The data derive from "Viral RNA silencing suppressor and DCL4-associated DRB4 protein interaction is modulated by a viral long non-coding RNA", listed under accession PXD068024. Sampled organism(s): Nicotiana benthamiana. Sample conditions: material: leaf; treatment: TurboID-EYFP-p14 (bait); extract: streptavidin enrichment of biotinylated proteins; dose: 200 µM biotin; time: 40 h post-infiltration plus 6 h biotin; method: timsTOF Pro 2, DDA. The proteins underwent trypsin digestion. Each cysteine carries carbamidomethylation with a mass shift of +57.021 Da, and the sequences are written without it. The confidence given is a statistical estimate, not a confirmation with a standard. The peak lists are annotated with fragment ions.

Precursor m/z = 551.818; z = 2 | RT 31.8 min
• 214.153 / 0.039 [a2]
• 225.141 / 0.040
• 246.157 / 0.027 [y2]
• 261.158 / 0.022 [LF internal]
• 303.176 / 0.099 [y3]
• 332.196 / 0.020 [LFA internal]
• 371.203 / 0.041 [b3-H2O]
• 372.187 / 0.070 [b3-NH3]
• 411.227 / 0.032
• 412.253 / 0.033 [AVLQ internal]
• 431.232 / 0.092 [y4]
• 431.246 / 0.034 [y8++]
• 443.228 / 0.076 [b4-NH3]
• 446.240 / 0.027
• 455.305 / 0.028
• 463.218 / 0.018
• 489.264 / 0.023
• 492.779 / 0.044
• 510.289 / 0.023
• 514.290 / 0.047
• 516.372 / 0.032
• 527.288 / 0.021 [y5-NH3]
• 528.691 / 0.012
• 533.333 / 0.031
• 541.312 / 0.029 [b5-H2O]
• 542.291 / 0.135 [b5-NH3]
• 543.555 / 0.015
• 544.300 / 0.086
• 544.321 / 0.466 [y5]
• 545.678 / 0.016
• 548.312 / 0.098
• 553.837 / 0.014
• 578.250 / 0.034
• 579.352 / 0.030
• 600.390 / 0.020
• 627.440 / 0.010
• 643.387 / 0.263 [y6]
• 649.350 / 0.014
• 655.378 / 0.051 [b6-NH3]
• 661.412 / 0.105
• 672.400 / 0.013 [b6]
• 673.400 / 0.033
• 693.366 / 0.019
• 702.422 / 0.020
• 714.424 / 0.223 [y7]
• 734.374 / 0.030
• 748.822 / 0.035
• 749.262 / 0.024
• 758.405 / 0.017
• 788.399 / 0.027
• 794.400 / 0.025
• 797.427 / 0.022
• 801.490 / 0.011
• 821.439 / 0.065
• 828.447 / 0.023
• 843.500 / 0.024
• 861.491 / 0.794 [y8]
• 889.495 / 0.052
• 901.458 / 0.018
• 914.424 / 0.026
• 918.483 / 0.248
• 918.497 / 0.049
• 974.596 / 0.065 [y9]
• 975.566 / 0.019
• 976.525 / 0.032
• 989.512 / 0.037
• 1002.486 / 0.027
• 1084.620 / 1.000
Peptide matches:
* QLFAVLQGAR (confident, 99%)
Mods: none | Elemental formula: C50H83N15O13 | Calculated mass: 1101.6295 Da | Cleavages seen: 8 of 9 | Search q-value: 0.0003 | Measured neutral mass: 1101.621 Da | Stretches of unproven order: A9-R10